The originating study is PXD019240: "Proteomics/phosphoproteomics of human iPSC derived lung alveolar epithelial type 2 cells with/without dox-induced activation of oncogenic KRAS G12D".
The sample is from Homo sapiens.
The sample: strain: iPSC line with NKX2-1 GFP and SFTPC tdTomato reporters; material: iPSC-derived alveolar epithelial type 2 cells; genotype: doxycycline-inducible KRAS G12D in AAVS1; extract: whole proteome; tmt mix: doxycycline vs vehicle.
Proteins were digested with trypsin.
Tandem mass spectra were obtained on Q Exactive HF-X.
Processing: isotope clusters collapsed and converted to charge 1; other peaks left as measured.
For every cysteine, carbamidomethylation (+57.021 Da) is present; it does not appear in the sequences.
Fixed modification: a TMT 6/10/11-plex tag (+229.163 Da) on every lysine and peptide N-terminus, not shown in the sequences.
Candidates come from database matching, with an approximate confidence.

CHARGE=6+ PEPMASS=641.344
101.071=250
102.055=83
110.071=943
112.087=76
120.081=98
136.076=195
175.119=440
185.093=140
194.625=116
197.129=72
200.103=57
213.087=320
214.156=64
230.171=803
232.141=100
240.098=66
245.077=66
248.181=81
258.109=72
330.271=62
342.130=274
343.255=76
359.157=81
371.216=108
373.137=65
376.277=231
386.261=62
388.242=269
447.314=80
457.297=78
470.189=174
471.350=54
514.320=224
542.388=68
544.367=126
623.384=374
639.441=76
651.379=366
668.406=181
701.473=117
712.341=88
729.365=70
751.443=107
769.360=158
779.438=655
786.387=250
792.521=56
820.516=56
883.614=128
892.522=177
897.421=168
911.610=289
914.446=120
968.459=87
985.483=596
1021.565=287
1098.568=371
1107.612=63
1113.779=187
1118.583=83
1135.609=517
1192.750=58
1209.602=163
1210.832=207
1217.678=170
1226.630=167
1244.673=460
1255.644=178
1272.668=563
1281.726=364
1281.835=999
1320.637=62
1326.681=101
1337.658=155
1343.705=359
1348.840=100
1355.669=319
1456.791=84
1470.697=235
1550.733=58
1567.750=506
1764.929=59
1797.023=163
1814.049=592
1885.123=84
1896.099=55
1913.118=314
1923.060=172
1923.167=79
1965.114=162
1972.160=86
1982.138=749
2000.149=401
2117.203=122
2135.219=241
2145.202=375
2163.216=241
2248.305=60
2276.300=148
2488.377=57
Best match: LNGHQLENHALKVSYIPDEQIAQGPEN(+0.98)GRR, 75%; else LNGHQLENHALKVSYIPDEQIAQGPENGR(+0.98)R, 20%
Localization is not certain.
Source protein: Insulin-like growth factor 2 mRNA-binding protein 1 (IGF2BP1, Q9NZI8); Protein positions: 139-168
Explained peaks, assuming the first: 101.071 [Q immonium], 102.055 [E immonium], 110.071 [H immonium], 112.087 [R-NH3 immonium], 136.076 [Y immonium], 175.119 [y1], 185.093 [PD-CO internal], 194.625 [y3 2+], 200.103 [AQ internal], 213.087 [PD internal], 230.171 [cleaved tag], 240.098 [EQ-H2O internal], 245.077 [DE internal], 258.109 [EQ internal], 342.130 [PDE internal], 343.255 [b1], 371.216 [y3-NH3], 373.137 [DEQ internal], 388.242 [y3], 457.297 [b2], 470.189 [PDEQ internal], 471.350 [LK internal], 514.320 [b3], 542.388 [ALK internal], 544.367 [KVS internal], 623.384 [a4], 651.379 [b4], 712.341 [y6-NH3], 729.365 [y6], 751.443 [a5], 769.360 [y7-NH3], 779.438 [b5], 786.387 [y7], 892.522 [b6], 897.421 [y8-NH3], 914.446 [y8], 968.459 [y9-NH3], 985.483 [y9], 1021.565 [b7], 1098.568 [y10], 1107.612 [a8], 1118.583 [b8-NH3], 1135.609 [b8], 1209.602 [y11-NH3], 1226.630 [y11], 1244.673 [a9], 1255.644 [b9-NH3], 1272.668 [b9], 1326.681 [b10-NH3], 1337.658 [y12-H2O], 1343.705 [b10], 1355.669 [y12], 1456.791 [b11], 1470.697 [y13], 1550.733 [y14-NH3], 1567.750 [y14], 1797.023 [b12-NH3], 1814.049 [b12], 1885.123 [a13], 1896.099 [b13-NH3], 1913.118 [b13], 1972.160 [a14], 1982.138 [b14-H2O], 2000.149 [b14], 2135.219 [a15], 2145.202 [b15-H2O], 2163.216 [b15], 2248.305 [a16], 2276.300 [b16], 2488.377 [b18]